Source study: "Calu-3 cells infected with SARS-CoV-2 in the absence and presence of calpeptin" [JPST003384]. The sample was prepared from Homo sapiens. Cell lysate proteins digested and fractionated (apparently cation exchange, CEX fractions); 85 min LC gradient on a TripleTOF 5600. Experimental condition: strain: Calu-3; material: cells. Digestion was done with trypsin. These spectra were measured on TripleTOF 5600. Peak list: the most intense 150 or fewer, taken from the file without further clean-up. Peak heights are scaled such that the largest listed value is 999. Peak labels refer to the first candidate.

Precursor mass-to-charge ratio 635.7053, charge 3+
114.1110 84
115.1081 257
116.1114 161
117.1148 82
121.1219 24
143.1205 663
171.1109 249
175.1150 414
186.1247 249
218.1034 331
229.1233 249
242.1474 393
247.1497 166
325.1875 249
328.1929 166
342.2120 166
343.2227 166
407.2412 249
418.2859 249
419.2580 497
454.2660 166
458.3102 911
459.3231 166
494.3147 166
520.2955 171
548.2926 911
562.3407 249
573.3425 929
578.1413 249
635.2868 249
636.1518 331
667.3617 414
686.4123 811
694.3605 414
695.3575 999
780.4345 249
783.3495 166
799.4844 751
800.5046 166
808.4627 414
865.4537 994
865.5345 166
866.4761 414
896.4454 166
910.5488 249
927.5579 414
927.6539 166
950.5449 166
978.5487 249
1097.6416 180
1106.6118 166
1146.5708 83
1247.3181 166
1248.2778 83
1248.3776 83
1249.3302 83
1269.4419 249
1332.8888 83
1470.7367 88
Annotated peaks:
y1	175.1150
y4	458.3102
y5	573.3425
y6	686.4123
y8	927.5579
b1	419.2580
b2	548.2926
b3	695.3575
b4	808.4627
b5	865.4537
b6	978.5487
b7	1106.6118
y3-NH3	342.2120
y8-NH3	910.5488
a2	520.2955
a3	667.3617
int IG	171.1109
int LQ	242.1474
reporter	114.1110
reporter	115.1081
reporter	116.1114
reporter	117.1148
reporter	121.1219
Potential peptides:
1) [iTRAQ8plex]-NEFIGLQLLDVLAR	secure
Modifications: an iTRAQ 8-plex tag on the N-terminus
Calculated mass: 1904.1038 Da
Matched intensity: 55%
Bonds covered: 11 of 13
From protein: Inverted formin-2 (INF2, Q27J81)
Organism: Homo sapiens
Order not shown by the fragments: V11-A13